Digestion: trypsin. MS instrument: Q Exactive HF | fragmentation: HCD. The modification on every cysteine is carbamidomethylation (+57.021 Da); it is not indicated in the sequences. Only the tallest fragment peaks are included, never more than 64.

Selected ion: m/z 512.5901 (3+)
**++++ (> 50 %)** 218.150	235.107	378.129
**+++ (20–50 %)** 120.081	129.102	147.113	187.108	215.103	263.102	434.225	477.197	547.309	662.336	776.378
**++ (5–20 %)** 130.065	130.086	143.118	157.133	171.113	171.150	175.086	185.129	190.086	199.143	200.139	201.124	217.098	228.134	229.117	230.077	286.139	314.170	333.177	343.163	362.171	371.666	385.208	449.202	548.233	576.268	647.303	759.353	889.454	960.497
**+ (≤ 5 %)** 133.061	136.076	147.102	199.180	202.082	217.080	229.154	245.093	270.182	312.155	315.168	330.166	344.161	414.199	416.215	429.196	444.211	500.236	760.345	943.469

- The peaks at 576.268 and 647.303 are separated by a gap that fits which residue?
  A difference of 71.035 is observed; it matches alanine (A), residue mass 71.037.

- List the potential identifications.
  1) DFDVVAINDLTDAK, probability 0.99

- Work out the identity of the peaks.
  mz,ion
147.113,y1
218.150,y2
333.177,y3
434.225,y4
547.309,y5
662.336,y6
776.378,y7
889.454,y8
960.497,y9
263.102,b2
378.129,b3
477.197,b4
576.268,b5
647.303,b6
129.102,y1-H2O
130.086,y1-NH3
200.139,y2-H2O
201.124,y2-NH3
315.168,y3-H2O
416.215,y4-H2O
759.353,y7-NH3
943.469,y9-NH3
245.093,b2-H2O
235.107,a2
449.202,a4
143.118,int(VA-CO)
157.133,int(AI-CO)
171.113,int(VA)
171.150,int(VV-CO)
185.129,int(AI)
187.108,int(DV-CO)
199.143,int(VV)
202.082,int(ND-CO)
215.103,int(DV)
217.080,int(TD)
228.134,int(IN)
229.117,int(DL)
230.077,int(ND)
270.182,int(VVA)
312.155,int(DLT-H2O)
314.170,int(DVV)
330.166,int(DLT)
343.163,int(IND)
362.171,int(FDV)
385.208,int(DVVA)
414.199,int(AIND)
444.211,int(NDLT)
120.081,F immonium

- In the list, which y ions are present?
  y1, y2, y3, y4, y5, y6, y7, y8 and y9.

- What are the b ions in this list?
  b2, b3, b4, b5 and b6.